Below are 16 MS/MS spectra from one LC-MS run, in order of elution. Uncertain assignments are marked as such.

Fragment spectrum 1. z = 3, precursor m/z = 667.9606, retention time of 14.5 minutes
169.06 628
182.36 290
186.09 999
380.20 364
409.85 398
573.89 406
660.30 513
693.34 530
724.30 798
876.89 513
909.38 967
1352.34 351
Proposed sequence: GQPPQGQGQSQGQGEEM[+15.9949]SR
Assignment confidence: strong
Calculated monoisotopic mass: 2000.8606 Da
Precursor mass error: -0.3 ppm
Species: Cupriavidus metallidurans
Neutral mass: 2000.860 Da
Peak annotations:
ion	m/z
b2-NH3	169.06
b2	186.09
b4	380.20
y6-CH4SO	660.30
b7	693.34
y6	724.30
y8	909.38

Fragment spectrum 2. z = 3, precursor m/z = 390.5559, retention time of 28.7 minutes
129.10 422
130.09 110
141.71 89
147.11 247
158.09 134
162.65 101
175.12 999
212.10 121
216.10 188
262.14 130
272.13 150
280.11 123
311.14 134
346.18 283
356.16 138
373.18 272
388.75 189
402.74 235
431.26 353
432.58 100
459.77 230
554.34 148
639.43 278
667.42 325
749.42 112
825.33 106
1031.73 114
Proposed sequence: not identified
Neutral mass: 1168.646 Da

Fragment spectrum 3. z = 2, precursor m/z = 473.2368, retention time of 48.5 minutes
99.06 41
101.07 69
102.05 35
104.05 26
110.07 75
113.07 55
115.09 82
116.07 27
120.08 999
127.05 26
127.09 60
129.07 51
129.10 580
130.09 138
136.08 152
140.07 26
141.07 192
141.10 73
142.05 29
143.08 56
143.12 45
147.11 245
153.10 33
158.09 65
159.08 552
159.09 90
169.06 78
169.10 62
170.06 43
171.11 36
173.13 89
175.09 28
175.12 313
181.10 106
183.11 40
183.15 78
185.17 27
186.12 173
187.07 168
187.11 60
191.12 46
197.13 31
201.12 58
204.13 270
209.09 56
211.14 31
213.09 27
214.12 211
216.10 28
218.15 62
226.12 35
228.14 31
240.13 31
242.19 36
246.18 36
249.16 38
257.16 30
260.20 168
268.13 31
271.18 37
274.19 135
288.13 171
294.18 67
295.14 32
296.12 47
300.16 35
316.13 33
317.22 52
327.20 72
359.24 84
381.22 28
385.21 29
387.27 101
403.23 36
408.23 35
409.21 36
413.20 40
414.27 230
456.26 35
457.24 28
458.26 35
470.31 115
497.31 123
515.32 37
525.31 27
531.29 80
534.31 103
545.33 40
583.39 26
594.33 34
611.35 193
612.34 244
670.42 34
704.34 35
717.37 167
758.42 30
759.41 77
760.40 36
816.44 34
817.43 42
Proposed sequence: DIEANNAAK
Assignment confidence: very weak
Neutral mass: 944.459 Da
Peak annotations:
ion	m/z
immonium E	102.05
y1-H2O	129.10
y1-NH3	130.09
y1	147.11
a2	201.12
y2	218.15
y3-H2O	271.18
y4	403.23
y7	717.37

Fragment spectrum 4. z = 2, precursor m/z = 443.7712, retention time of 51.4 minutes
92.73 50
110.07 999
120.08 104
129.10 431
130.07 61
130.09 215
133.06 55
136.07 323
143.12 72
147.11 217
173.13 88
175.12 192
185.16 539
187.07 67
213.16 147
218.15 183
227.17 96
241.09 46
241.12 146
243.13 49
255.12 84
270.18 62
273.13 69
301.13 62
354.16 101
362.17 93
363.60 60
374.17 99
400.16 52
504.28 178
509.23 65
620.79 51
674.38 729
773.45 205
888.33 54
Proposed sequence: IVGIISER
Assignment confidence: strong
Calculated monoisotopic mass: 885.5284 Da
Precursor mass error: -0.6 ppm
Species: Cupriavidus metallidurans
Neutral mass: 885.528 Da
Peak annotations:
ion	m/z
y1	175.12
a2	185.16
b2	213.16
b3	270.18
y3-NH3	374.17
y4	504.28
y6	674.38
y7	773.45

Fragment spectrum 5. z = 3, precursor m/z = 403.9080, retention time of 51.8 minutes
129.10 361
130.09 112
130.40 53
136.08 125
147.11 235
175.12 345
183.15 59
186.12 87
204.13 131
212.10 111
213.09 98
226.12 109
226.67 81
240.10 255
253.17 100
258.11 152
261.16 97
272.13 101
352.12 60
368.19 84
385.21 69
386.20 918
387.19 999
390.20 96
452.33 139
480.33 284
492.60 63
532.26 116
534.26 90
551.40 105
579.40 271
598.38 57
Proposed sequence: not identified
Neutral mass: 1208.702 Da

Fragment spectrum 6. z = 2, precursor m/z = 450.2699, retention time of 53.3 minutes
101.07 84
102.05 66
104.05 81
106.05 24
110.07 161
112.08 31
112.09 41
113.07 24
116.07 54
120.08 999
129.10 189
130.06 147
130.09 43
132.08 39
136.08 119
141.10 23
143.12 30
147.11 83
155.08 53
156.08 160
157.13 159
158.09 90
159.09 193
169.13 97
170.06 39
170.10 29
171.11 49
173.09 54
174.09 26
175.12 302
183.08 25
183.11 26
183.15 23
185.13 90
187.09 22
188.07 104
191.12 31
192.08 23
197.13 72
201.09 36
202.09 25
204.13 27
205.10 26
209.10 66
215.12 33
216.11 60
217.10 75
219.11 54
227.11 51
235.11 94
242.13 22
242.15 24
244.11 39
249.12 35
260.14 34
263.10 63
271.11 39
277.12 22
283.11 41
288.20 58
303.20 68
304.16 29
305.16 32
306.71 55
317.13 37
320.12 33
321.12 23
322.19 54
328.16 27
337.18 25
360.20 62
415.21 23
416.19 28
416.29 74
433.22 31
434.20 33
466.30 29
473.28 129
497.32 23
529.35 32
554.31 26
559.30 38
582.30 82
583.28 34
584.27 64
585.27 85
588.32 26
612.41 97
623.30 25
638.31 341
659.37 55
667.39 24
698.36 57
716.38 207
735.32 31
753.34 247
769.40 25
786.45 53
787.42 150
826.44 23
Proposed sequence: LGAEGIAIR
Assignment confidence: moderate
Neutral mass: 898.525 Da
Peak annotations:
ion	m/z
immonium E	102.05
immonium R-NH3	112.09
a2	143.12
y1-NH3	158.09
b2	171.11
y1	175.12
b3	242.15
y2	288.20
y5	529.35
y8	786.45

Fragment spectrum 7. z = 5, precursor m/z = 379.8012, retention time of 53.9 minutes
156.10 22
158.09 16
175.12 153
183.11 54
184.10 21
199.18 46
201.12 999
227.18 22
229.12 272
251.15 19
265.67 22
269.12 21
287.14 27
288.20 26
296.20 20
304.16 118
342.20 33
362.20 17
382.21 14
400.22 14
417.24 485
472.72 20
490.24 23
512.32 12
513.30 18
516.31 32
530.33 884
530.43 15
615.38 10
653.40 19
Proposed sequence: TLHSDAGAHFDKVVELR
Assignment confidence: strong
Calculated monoisotopic mass: 1893.9697 Da
Precursor mass error: -0.0 ppm
Species: Cupriavidus metallidurans
Neutral mass: 1893.970 Da
Peak annotations:
ion	m/z
y1-NH3	158.09
y1	175.12
y2	288.20
internal VEL	342.20
y3-NH3	400.22
y3	417.24
y4	516.31
y5	615.38

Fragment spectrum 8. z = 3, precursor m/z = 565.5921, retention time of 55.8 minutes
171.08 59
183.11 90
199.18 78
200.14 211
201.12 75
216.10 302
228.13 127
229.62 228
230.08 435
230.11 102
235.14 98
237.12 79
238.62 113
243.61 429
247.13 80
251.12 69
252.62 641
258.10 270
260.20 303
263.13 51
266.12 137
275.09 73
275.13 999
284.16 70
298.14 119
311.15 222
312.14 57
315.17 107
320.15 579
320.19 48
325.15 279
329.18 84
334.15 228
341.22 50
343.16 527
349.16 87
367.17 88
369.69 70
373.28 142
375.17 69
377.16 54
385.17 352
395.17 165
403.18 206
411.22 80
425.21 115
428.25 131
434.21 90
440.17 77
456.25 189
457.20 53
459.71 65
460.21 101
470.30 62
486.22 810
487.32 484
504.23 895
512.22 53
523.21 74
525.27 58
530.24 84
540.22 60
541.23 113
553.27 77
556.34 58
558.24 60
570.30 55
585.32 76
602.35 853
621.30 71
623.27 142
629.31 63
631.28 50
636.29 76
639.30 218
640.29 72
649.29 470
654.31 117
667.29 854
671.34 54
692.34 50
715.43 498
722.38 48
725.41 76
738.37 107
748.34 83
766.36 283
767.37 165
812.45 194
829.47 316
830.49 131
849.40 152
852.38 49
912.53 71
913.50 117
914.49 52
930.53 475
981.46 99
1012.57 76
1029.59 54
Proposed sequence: LPMDEM[+15.9949]LTVTEEDR
Assignment confidence: very weak
Also possible: LPM[+15.9949]DEMLTVTEEDR (very weak)
The peaks do not settle the modification site.
Neutral mass: 1693.754 Da
Peak annotations (top candidate):
ion	m/z
y5++	325.15
y7++	425.21
y5-H2O	631.28
y5	649.29
y6	748.34
y7	849.40

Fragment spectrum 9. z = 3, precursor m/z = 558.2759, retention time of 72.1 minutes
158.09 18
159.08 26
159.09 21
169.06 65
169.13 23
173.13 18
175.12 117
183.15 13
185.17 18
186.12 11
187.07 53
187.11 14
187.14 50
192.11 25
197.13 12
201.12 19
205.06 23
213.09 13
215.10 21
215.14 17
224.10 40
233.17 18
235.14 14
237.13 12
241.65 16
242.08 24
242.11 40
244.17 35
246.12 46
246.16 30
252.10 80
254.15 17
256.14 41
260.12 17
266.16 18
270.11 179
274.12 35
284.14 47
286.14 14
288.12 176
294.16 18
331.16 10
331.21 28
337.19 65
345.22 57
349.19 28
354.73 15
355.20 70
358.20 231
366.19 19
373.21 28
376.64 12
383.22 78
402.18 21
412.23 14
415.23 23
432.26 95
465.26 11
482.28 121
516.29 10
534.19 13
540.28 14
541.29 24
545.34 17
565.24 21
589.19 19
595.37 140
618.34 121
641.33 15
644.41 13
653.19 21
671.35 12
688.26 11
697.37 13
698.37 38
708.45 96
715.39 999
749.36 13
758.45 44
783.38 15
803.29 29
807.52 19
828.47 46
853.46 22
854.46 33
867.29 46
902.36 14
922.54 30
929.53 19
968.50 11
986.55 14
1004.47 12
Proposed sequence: no peptide assigned
Neutral mass: 1671.806 Da
Seems to contain ions of: EGTLPWTGVR, 2+, precursor 558.30. Ions: y1 175.12, b2 187.07, b3 288.12, y3 331.21, y4 432.26, y5 618.34, y6 715.39, y7 828.47, y9 986.55

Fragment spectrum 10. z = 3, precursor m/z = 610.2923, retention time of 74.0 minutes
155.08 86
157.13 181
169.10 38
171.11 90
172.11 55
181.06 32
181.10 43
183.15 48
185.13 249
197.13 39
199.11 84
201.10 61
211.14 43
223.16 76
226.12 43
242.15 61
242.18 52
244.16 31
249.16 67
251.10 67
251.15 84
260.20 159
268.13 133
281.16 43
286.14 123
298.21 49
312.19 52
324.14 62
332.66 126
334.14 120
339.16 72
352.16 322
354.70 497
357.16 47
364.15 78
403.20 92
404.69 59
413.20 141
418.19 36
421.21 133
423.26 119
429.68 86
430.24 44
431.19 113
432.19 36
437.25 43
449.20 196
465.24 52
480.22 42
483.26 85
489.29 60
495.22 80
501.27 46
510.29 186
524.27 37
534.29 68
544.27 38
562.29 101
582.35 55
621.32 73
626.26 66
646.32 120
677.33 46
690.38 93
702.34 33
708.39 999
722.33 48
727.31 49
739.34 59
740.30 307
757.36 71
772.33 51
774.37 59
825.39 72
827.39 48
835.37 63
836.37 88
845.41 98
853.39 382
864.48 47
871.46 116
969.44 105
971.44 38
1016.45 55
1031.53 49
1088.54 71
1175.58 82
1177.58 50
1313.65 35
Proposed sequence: none found
Neutral mass: 1827.855 Da

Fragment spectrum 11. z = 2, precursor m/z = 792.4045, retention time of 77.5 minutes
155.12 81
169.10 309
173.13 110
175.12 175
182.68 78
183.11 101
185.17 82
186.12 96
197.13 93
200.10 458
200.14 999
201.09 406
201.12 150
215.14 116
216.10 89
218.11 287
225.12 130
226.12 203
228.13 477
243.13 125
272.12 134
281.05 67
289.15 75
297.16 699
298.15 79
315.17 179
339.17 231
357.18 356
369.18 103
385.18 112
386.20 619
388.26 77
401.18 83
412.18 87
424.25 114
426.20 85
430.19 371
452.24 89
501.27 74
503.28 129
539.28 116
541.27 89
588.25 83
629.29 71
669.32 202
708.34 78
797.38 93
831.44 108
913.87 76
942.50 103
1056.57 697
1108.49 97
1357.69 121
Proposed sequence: ELNISLQSGGAQPAQA
Assignment confidence: strong
Calculated monoisotopic mass: 1582.7951 Da
Precursor mass error: -0.4 ppm
Species: Cupriavidus metallidurans
Neutral mass: 1582.794 Da
Peak annotations:
ion	m/z
y2-H2O	200.10
y2-NH3	201.09
a2	215.14
y2	218.11
b2-H2O	225.12
b2	243.13
y3-NH3	272.12
y3	289.15
internal AQP	297.16
internal NIS	315.17
b3-H2O	339.17
b3	357.18
y4-NH3	369.18
y4	386.20
b5-H2O	539.28
b9	942.50

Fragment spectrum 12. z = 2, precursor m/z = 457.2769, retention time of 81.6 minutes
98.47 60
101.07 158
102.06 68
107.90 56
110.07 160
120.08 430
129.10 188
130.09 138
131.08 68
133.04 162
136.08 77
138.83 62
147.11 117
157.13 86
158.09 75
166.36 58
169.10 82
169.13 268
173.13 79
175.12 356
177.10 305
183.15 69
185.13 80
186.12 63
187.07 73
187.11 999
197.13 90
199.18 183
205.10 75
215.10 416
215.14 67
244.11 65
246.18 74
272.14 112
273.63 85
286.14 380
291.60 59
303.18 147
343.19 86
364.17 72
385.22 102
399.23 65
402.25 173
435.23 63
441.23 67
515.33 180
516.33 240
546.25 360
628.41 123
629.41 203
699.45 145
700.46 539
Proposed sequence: IDGILVQR
Assignment confidence: strong
Calculated monoisotopic mass: 912.5393 Da
Precursor mass error: -0.0 ppm
Species: Cupriavidus metallidurans
Neutral mass: 912.539 Da
Peak annotations:
ion	m/z
immonium Q	101.07
y1-NH3	158.09
y1	175.12
b3	286.14
y2	303.18
y3-NH3	385.22
b4	399.23
y3	402.25
y4	515.33
y5	628.41

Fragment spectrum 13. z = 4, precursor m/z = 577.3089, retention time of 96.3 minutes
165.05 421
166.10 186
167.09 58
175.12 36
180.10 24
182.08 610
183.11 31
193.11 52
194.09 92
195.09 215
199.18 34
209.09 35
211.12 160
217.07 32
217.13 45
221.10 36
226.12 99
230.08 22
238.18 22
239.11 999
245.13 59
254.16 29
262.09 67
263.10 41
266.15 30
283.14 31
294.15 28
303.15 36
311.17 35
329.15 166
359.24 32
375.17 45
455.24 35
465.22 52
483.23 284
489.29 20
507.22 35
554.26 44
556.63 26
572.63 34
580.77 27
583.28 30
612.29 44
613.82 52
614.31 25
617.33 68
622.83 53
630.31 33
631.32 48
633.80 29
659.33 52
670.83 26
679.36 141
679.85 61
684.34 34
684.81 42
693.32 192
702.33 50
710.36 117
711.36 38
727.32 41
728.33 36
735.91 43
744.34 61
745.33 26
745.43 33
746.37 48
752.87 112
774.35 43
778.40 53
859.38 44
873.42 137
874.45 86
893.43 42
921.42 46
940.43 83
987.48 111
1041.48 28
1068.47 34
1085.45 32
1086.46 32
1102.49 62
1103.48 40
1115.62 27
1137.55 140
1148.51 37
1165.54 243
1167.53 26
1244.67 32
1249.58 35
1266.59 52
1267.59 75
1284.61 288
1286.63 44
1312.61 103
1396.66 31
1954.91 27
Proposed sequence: not identified
Neutral mass: 2305.206 Da

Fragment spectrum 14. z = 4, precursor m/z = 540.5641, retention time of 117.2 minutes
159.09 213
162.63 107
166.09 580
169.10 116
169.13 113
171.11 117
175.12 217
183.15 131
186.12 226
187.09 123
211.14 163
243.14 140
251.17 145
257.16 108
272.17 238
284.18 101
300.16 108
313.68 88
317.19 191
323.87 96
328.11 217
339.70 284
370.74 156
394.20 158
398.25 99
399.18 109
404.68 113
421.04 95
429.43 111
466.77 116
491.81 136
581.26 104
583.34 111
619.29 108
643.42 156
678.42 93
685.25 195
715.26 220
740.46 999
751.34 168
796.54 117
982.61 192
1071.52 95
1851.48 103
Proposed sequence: LWLTHDNLALGGKPLELIR
Assignment confidence: weak
Neutral mass: 2158.227 Da
Peak annotations:
ion	m/z
immonium W	159.09
y1	175.12
internal GGK	243.14
y4-NH3++	257.16
a2	272.17
y6++	370.74
y9++	491.81
y5	643.42
y6	740.46
y9	982.61

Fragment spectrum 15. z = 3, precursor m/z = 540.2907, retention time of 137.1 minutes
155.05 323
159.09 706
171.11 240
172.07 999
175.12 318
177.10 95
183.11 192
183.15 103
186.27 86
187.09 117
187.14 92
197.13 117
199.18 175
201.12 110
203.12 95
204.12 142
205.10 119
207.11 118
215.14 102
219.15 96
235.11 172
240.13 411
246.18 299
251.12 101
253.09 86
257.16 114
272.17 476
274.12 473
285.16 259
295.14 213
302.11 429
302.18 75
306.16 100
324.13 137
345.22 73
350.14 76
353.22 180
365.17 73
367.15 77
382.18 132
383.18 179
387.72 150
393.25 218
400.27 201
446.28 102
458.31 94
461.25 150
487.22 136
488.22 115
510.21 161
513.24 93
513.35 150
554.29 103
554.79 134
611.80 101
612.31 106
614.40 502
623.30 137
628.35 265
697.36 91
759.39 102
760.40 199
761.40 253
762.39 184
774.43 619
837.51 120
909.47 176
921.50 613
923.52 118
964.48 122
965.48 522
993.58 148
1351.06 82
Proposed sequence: unidentified
Neutral mass: 1617.850 Da

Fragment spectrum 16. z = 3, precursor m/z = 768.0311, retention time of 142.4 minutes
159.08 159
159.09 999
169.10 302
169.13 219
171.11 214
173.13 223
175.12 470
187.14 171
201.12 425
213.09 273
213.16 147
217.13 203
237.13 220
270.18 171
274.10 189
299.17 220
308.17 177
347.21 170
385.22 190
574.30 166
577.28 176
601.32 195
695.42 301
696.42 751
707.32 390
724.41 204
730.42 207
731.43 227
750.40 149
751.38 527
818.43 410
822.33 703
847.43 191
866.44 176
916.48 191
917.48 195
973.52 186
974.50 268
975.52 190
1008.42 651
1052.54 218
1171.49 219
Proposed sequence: TAQGLVLTEAFYWDMNDATR
Assignment confidence: strong
Calculated monoisotopic mass: 2301.0736 Da
Precursor mass error: -0.9 ppm
Species: Cupriavidus metallidurans
Neutral mass: 2301.071 Da
Peak annotations:
ion	m/z
immonium W	159.09
y1	175.12
internal GLV	270.18
internal QGL	299.17
y3	347.21
y6	707.32
y7	822.33
y8	1008.42
y9	1171.49

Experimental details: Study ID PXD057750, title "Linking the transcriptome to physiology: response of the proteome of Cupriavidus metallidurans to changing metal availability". The sample under study is from Cupriavidus metallidurans CH34. The sample: medium: Tris-buffered mineral salt medium with sodium gluconate. The protease used was trypsin. How were the spectra acquired? On Orbitrap Exploris 480, using HCD.